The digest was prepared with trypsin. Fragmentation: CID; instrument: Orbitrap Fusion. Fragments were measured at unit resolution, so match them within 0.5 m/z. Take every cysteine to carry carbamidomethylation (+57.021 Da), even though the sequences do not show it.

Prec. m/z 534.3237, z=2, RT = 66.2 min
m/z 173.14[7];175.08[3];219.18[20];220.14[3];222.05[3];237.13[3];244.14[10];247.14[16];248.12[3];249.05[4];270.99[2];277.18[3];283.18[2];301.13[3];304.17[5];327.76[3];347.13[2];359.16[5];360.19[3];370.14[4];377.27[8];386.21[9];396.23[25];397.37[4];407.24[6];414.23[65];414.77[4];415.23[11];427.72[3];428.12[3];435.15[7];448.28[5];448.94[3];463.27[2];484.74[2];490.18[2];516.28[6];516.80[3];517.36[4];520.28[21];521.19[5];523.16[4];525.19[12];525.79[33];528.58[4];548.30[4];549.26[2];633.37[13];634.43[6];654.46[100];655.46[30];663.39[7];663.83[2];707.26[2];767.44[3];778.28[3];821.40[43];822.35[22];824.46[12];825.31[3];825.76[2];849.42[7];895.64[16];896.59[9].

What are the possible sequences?
TAAGLPPLTVK (high)

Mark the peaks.
654.46 y6; 327.76 y6++; 767.44 y7; 824.46 y8; 895.64 y9; 173.14 b2; 244.14 b3; 301.13 b4; 414.23 b5; 283.18 b4-H2O; 396.23 b5-H2O; 386.21 a5; 525.79 p-H2O++; 397.37 b5-H2O 13C; 655.46 y6 13C; 825.31 y8 13C; 896.59 y9 13C

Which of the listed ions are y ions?
y6, y7, y8 and y9.

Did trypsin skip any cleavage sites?
Zero.

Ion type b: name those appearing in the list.
b2, b3, b4 and b5.